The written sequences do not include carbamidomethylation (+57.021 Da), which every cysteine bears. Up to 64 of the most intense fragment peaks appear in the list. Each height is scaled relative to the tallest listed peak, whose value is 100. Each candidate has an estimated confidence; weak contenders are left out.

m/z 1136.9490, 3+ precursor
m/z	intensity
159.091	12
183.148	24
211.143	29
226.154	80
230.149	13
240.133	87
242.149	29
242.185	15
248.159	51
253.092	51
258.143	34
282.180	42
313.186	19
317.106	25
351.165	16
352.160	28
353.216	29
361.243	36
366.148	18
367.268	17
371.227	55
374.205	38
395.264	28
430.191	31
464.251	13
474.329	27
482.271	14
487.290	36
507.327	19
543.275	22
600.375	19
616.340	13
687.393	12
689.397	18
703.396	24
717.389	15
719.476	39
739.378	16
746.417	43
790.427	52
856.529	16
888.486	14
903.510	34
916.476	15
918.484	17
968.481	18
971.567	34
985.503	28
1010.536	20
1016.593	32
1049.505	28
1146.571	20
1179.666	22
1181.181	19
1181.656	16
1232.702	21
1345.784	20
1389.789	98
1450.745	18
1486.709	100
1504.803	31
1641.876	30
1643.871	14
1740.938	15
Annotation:
- 248.159: y2 +TK
- 361.243: y3 +L
- 474.329: y4 +L
- 703.396: y6 +ND
- 790.427: y7 +S
- 903.510: y8 +I
- 1016.593: y9 +I
- 1179.666: y10 +Y
- 1389.789: y12 +PL
- 1641.876: y14 +HD
- 1740.938: y15 +V
- 258.143: b2 +EK
- 371.227: b3 +I
- 717.389: b6 +QAF
- 1049.505: b9 +M(ox)AN
- 1010.536: b18(2+)
- 240.133: b2-H2O
- 353.216: b3-H2O
- 985.503: b9-CH4SO
- 230.149: a2
- 689.397: a6
- 183.148: internal PL-CO
- 211.143: internal PL
- 226.154: internal PK
- 242.149: internal IQ
- 242.185: internal KI
- 253.092: internal HD
- 282.180: internal PLA
- 313.186: internal IQA
- 317.106: internal SND
- 352.160: internal VHD
- 366.148: internal AFM(ox)
- 374.205: internal PLY
- 395.264: internal PLAI
- 430.191: internal ISND
- 487.290: internal PLYI
- 507.327: internal PKPLA
- 600.375: internal PLYII
Interpretation: EKIQAFM(ox)ANPKPLAIVHDPLYIISNDLLTK - firm
PTMs: oxidation on M7
Formula: C157H254N38O44S
Share of listed intensity explained: 68%
Bonds covered: 15 of 29
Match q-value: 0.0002
Source protein: Dipeptidyl-peptidase (Fjoh_0416, A5FMW8)
Residues: 497-526

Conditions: The sample was obtained from Flavobacterium johnsoniae UW101. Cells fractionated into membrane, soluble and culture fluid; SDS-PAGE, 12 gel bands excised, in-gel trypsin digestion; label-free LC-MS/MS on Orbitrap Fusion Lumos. The sample: strain: UW101; material: soluble fraction; extract: SDS-PAGE gel bands, trypsin digest. Enzyme: trypsin. Which instrument? Orbitrap Fusion Lumos.